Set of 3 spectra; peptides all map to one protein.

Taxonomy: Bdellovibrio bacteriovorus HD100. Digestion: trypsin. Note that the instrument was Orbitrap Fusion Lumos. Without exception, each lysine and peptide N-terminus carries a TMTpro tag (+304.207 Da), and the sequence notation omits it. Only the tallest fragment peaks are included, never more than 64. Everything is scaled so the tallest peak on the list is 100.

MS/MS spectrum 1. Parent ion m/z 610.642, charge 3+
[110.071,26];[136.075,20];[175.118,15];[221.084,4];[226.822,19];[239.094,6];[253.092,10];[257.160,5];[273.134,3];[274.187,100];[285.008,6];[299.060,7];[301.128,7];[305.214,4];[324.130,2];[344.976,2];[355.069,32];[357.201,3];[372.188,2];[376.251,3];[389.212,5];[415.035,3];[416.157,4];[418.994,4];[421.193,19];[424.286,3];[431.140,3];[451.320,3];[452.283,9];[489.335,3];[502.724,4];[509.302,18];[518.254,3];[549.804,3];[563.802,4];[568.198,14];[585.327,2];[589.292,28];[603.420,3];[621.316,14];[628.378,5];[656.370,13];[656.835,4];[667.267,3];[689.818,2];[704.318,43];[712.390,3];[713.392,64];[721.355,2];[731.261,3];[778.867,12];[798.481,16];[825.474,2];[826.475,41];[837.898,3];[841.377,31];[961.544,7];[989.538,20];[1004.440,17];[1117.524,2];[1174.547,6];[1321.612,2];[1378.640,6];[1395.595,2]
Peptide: FGFGLYHDAEDVR (confidence 99%)
Fragment assignments: 110.071 H immonium; 136.075 Y immonium; 175.118 y1; 253.092 internal-HD; 257.160 y2-NH3; 273.134 internal-YH-CO; 274.187 y2; 301.128 internal-YH; 305.214 tag ion; 324.130 internal-HDA; 372.188 y3-NH3; 389.212 y3; 416.157 internal-YHD; 421.193 y7++; 424.286 a1; 431.140 internal-DAED; 452.283 b1; 502.724 y8++; 509.302 b2; 518.254 y4; 563.802 b7++; 589.292 y5; 621.316 b8++; 628.378 a3; 656.370 b3; 656.835 b9++; 689.818 y12++; 704.318 y6; 713.392 b4; 721.355 b10++; 778.867 b11++; 798.481 a5; 826.475 b5; 841.377 y7; 961.544 a6; 989.538 b6; 1004.440 y8; 1117.524 y9; 1174.547 y10; 1321.612 y11; 1378.640 y12

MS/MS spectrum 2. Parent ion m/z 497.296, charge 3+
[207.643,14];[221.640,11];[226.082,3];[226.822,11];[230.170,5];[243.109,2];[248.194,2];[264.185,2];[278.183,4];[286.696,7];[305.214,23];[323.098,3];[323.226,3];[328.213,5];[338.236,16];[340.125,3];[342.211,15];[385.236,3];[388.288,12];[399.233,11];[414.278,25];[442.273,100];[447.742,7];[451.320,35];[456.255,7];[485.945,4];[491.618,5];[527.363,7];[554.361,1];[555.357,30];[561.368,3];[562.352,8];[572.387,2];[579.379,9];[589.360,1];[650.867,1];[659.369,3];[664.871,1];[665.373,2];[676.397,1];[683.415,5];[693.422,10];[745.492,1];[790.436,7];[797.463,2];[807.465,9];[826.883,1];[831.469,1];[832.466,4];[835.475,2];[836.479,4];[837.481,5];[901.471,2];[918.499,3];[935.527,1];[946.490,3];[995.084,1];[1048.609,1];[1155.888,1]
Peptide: HIQNNQK (confidence 99%)
Fragment assignments: 221.640 b1++; 243.109 internal-QN; 278.183 b2++; 305.214 tag ion; 342.211 b3++; 399.233 b4++; 414.278 a1; 442.273 b1; 447.742 b5-NH3++; 451.320 y1; 456.255 b5++; 491.618 p-NH3+++; 527.363 a2; 555.357 b2; 561.368 y2-H2O; 562.352 y2-NH3; 579.379 y2; 676.397 y3-NH3; 683.415 b3; 693.422 y3; 790.436 y4-NH3; 797.463 b4; 807.465 y4; 918.499 y5-NH3; 935.527 y5; 1048.609 y6

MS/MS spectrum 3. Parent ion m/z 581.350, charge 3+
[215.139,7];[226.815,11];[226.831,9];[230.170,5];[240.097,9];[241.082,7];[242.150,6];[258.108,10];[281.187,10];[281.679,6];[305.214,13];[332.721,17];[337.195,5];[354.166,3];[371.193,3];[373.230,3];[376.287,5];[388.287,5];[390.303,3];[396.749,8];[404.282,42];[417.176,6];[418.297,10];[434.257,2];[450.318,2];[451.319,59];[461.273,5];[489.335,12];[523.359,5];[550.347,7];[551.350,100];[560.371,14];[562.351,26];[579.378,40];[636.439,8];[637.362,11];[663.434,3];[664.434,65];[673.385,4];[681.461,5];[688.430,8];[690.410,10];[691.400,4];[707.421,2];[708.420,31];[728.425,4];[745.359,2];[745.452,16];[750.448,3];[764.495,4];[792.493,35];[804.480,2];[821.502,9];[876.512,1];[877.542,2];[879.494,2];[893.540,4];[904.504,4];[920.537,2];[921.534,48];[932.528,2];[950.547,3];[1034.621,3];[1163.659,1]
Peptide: VFLQELEQK (confidence 99%)
Fragment assignments: 240.097 internal-QE-H2O; 242.150 internal-LQ; 258.108 internal-QE; 281.679 y2-NH3++; 305.214 tag ion; 371.193 internal-LQE; 376.287 a1; 404.282 b1; 451.319 y1; 523.359 a2; 551.350 b2; 562.351 y2-NH3; 579.378 y2; 636.439 a3; 664.434 b3; 690.410 y3-H2O; 691.400 y3-NH3; 708.420 y3; 764.495 a4; 792.493 b4; 804.480 y4-NH3; 821.502 y4; 893.540 a5; 904.504 b5-NH3; 921.534 b5; 932.528 y5-H2O; 950.547 y5; 1034.621 b6; 1163.659 b7

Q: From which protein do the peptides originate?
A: Aminotransferase class V domain-containing protein (Bd3055, Q6MIU3).

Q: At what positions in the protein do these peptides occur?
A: HIQNNQK (294-300), VFLQELEQK (301-309), FGFGLYHDAEDVR (364-376).

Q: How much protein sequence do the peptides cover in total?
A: 29/382 residues (8%).